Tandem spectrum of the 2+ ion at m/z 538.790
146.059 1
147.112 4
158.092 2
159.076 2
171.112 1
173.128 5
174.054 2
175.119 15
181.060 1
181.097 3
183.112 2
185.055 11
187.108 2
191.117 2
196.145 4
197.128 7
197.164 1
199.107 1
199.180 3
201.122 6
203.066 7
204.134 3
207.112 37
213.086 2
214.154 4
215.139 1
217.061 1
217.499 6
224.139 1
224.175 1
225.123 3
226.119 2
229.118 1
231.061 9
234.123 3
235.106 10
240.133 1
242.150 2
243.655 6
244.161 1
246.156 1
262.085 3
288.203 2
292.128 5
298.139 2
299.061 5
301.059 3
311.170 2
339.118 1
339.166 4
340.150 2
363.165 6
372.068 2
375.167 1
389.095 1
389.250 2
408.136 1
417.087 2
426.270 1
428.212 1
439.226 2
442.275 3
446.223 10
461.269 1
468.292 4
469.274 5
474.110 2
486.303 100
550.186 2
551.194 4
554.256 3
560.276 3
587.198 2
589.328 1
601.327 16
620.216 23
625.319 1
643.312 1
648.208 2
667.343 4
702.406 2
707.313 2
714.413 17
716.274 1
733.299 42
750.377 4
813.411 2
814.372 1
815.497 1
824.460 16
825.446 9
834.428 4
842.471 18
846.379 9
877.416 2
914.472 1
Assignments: y4 (486.303) | a2 (207.112) | y7 (842.471) | y6 (714.413) | y7-18 (824.460) | y5 (601.327) | y1 (175.119) | b2 (235.106) | y7-17 (825.446) | internal-TL-18 (197.128) | y4^2 (243.655) | internal-ID-28 (201.122) | b3 (363.165) | y4-17 (469.274) | internal-YQ (292.128) | internal-QI-28 (214.154) | y4-18 (468.292) | internal-PT-18 (181.097) | y3 (389.250) | y1-17 (158.092) | internal-DP (213.086) | internal-QI (242.150) | y2 (288.203) | internal-TL (215.139) | internal-PT-28 (171.112) | internal-ID (229.118) | internal-PT (199.107)
Top candidate: AYQIDPTLR
Match confidence: confident, 99%
Other possibilities: none close
Chemical formula: C48H77N13O15 | Share of listed intensity explained: 55% | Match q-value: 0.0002 | Taxon: Homo sapiens | Measured neutral mass: 1075.565 Da | Residues the ladder does not order: A1-Y2

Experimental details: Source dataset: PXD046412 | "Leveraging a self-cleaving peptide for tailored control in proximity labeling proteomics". The sample originates from Homo sapiens. The study tests a T2A self-cleaving peptide and a non-cleavable mutant as matched controls for TurboID proximity labeling, so that the protein of interest is present in both experimental and control setups. It is applied to find interactors of the glucocorticoid receptor and the SARS-CoV-2 nucleocapsid and NSP7 proteins in doxycycline-inducible human cells. The sample: material: cells; extract: streptavidin pull-down of biotinylated proteins. The proteins underwent trypsin digestion. The mass spectrometer used for acquisition was Q Exactive HF. Note that fragments of known charge are reported as if singly charged.